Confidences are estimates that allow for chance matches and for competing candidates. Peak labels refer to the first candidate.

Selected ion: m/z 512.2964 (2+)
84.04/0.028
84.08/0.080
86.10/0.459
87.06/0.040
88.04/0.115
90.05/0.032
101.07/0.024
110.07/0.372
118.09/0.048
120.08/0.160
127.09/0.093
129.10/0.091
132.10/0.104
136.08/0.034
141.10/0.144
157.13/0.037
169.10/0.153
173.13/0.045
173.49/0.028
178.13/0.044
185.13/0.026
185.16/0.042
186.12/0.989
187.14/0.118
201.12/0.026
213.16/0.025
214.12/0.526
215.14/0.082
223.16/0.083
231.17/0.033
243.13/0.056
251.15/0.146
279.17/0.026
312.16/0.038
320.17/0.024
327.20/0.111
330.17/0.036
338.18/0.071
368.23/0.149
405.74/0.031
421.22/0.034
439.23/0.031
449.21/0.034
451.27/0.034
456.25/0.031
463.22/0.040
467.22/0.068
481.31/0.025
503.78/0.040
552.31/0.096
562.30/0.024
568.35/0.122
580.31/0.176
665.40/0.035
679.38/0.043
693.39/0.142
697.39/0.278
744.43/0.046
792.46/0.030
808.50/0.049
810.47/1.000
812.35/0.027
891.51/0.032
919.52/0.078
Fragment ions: 118.09 = y1 +V | 231.17 = y2 +L | 368.23 = y3 +H | 481.31 = y4 +L | 568.35 = y5 +S | 697.39 = y6 +E | 810.47 = y7 +L | 405.74 = y7 2+ | 214.12 = b2 +NV | 327.20 = b3 +L | 456.25 = b4 +E | 213.16 = y2-H2O | 679.38 = y6-H2O | 792.46 = y7-H2O | 87.06 = a1 | 186.12 = a2 | 503.78 = prec-NH3 2+ | 173.13 = internal SL-CO | 201.12 = internal SL | 215.14 = internal LE-CO | 223.16 = internal LH-CO | 243.13 = internal LE | 251.15 = internal LH | 312.16 = internal LES-H2O | 320.17 = internal SLH-H2O | 330.17 = internal LES | 338.18 = internal SLH | 451.27 = internal SLHL | 467.22 = internal ESLH | 84.04 = imm(E-H2O) | 86.10 = imm(L/I) | 110.07 = imm(H)
Candidate peptides: {"NVLESLHLV": "high"}
Modified residues: none
Elemental formula: C46H78N12O14
Calculated monoisotopic mass: 1022.5760 Da
Mass error: +2.1 ppm
Bonds covered: 7 of 8
Protein's organism: Homo sapiens

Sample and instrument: The sample originates from Homo sapiens. Conditions of this sample: run type: fraction series; strain: SK-N-MC expressing HLA-A*02:01; material: cells; health: Ewing sarcoma; treatment: interferon gamma; dose: 100 IU/mL; time: 24 h; extract: HLA class I peptides (bb7.2 immunoprecipitation); fraction: 3. Take into account that no protease digestion was applied to these peptides. Mass spectrometer Orbitrap Fusion, fragmentation HCD.